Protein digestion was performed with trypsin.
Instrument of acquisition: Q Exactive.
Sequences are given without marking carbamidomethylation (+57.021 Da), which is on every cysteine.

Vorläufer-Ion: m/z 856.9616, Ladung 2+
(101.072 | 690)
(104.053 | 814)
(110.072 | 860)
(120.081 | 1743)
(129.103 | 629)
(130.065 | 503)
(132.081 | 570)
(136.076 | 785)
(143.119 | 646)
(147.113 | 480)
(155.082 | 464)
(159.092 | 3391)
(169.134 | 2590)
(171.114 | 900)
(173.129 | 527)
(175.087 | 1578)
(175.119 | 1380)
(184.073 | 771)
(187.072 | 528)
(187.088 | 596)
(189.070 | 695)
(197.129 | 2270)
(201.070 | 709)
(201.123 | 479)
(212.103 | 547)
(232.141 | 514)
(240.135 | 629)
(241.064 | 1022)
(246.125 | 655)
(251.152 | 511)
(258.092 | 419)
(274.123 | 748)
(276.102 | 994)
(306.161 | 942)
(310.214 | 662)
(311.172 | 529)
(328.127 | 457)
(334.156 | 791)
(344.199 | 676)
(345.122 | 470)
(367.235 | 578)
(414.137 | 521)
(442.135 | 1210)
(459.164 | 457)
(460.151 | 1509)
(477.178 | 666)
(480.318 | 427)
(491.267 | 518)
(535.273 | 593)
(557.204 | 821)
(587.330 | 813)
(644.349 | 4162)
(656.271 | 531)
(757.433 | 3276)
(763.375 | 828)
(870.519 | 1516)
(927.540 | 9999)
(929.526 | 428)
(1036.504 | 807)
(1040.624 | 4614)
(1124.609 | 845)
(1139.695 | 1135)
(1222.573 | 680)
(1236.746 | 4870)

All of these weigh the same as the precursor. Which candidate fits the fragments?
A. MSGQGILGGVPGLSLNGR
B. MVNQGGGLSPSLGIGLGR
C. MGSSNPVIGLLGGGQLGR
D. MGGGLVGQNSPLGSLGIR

The peptide is MGSSNPVIGLLGGGQLGR (C). How many b and y ions match? 3 for A, 2 for B, 13 for C and 2 for D.

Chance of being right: 0.99
Marked peaks:
175.119 → y1+
232.141 → y2+
587.330 → y6+
644.349 → y7+
757.433 → y8+
870.519 → y9+
927.540 → y10+
1040.624 → y11+
1139.695 → y12+
1236.746 → y13+
189.070 → b2+
276.102 → b3+
477.178 → b5+
258.092 → b3-H2O+
345.122 → b4-H2O+
459.164 → b5-H2O+
460.151 → b5-NH3+
557.204 → b6-NH3+
656.271 → b7-NH3+
143.119 → internal IG-CO
169.134 → internal PV-CO
171.114 → internal IG
197.129 → internal PV
212.103 → internal NP
310.214 → internal PVI
311.172 → internal NPV
367.235 → internal PVIG
480.318 → internal PVIGL
101.072 → imm. Q
104.053 → imm. M